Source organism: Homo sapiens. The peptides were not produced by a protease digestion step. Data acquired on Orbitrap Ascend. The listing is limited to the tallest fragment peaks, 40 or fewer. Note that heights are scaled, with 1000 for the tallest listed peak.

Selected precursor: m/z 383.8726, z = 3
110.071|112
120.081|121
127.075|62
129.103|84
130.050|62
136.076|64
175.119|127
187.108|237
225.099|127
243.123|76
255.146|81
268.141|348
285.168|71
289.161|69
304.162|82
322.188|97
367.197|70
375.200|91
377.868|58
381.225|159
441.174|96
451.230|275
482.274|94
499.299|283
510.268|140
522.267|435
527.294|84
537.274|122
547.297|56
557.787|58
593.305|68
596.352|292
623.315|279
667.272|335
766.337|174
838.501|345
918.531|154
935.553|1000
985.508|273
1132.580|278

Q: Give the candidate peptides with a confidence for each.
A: QRLETAERF [confident]

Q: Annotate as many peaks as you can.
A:
  322.188 y2 +RF
  451.230 y3 +E
  522.267 y4 +A
  623.315 y5 +T
  285.168 b2 +QR
  527.294 b4 +LE
  268.141 b2-NH3
  381.225 b3-NH3
  510.268 b4-NH3
  255.146 b4-H2O²⁺
  499.299 a4
  377.868 precursor-H2O³⁺
  120.081 F immonium

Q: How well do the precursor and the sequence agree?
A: A theoretical m/z of 383.8719 puts the error at +1.9 ppm.